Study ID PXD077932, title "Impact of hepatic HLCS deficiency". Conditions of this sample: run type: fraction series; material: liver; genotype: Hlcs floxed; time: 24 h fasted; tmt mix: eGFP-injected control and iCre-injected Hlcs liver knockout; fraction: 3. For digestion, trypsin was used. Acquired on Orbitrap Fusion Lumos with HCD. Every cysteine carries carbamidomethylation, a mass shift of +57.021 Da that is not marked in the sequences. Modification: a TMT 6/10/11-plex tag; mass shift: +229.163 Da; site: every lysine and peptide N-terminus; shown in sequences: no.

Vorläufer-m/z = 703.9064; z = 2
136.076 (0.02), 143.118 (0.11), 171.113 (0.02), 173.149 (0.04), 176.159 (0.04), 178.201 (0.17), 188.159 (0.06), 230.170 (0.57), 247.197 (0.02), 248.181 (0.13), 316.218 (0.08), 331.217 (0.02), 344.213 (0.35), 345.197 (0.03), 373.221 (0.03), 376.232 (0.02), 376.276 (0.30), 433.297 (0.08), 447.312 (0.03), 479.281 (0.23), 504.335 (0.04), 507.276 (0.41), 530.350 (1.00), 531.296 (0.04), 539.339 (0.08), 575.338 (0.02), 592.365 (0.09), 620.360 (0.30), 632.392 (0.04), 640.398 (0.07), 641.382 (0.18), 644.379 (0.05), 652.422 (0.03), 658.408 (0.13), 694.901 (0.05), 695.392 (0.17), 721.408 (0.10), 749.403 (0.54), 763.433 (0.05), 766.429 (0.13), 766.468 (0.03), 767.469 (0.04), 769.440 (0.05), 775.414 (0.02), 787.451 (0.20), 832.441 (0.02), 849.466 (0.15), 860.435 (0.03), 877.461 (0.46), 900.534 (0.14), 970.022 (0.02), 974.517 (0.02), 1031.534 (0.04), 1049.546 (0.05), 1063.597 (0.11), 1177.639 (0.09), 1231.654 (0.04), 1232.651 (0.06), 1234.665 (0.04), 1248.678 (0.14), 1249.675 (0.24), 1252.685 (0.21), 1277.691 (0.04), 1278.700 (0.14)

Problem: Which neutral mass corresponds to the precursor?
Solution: That works out to 1405.798 Da: (m/z − 1.00728) × 2.

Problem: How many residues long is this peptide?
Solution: Peptide length = 8 residues.

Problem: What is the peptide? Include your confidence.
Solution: NYLEQPGK [firm, 99%]

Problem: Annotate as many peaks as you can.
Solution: 376.28: y1 +K, 433.30: y2 +G, 530.35: y3 +P, 658.41: y4 +Q, 787.45: y5 +E, 900.53: y6 +L, 1063.60: y7 +Y, 344.21: b1 +N, 507.28: b2 +Y, 620.36: b3 +L, 749.40: b4 +E, 877.46: b5 +Q, 974.52: b6 +P, 1031.53: b7 +G, 640.40: y4-H2O, 641.38: y4-NH3, 769.44: y5-H2O, 860.44: b5-NH3, 316.22: a1, 479.28: a2, 592.37: a3, 721.41: a4, 849.47: a5, 694.90: p-H2O^2+, 695.39: p-NH3^2+, 136.08: imm Y, 230.17: whole tag

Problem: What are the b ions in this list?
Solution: b1, b2, b3, b4, b5, b6 and b7.

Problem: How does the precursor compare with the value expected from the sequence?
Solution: +0.8 ppm, based on a calculated m/z of 703.9058.

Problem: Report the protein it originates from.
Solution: Sarcoplasmic/endoplasmic reticulum calcium ATPase 2 (Atp2a2, O55143), residues 989 to 996.